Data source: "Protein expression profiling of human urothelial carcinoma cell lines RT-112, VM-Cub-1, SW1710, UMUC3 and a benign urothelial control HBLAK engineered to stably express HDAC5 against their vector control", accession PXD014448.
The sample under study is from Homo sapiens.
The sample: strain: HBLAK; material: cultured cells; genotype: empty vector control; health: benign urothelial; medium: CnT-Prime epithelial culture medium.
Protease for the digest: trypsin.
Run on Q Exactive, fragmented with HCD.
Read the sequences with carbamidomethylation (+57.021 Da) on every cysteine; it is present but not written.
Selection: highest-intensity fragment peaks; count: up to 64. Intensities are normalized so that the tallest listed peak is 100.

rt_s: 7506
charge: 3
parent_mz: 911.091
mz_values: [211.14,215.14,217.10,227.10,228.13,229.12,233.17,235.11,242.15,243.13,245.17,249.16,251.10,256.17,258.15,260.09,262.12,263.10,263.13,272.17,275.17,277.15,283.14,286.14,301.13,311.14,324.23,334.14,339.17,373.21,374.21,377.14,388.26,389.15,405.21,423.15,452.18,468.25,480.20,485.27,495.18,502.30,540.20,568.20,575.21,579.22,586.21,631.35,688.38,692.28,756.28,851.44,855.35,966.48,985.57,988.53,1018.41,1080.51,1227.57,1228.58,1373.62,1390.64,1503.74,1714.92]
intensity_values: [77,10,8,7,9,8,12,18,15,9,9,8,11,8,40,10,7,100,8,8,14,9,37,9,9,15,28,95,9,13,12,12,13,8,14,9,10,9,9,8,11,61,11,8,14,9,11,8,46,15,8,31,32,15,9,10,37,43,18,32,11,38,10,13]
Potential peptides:
1. FDAVSGDYYPIIYFNDYWNLQK	confident, 99%
Molecular formula: C132H175N27O37
Intensity explained: 75%
Bond coverage: 15 of 21
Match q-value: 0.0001
Residues the ladder does not order: F1-D2, V4-D7, P10-I11, Q21-K22
Peaks accounted for: int(PI) at 211.14, int(NL) at 228.13, a2 at 235.11, int(LQ) at 242.15, int(IY-CO) at 249.16, y2-NH3 at 258.15, int(SGD) at 260.09, b2 at 263.10, y2 at 275.17, int(IY) at 277.15, int(YF-CO) at 283.14, int(DAV) at 286.14, int(WN) at 301.13, int(YF) at 311.14, int(PII) at 324.23, b3 at 334.14, int(YPI) at 374.21, int(FND) at 377.14, y3 at 388.26, int(SGDY) at 423.15, y4-NH3 at 485.27, y4 at 502.30, int(NDYW) at 579.22, y5 at 688.38, b7 at 692.28, y6 at 851.44, b8 at 855.35, y7 at 966.48, b9 at 1018.41, y8 at 1080.51, y9 at 1227.57, y10-NH3 at 1373.62, y10 at 1390.64, y11 at 1503.74